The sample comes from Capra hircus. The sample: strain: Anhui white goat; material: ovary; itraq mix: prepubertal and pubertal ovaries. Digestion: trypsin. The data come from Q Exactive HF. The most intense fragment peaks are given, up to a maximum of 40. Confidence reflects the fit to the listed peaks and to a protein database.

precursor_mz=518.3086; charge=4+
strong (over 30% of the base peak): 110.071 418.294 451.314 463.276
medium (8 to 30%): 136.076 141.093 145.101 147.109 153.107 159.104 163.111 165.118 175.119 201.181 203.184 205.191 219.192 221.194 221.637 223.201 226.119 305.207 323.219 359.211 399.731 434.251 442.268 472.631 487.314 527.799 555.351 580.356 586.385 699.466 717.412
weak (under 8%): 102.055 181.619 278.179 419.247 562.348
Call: (itraq8)-RHLVDEPQNLIK(itraq8)
Probability correct: 0.30
Alternative assignments: (itraq8)-SFQGILRPSSLEK(itraq8), probability 0.15
Measured neutral mass: 2069.205 Da
Fragment assignments (first sequence):
mz,ion
451.314,y1
463.276,b5++
527.799,b6++
580.356,b2-H2O
102.055,imm(E)
110.071,imm(H)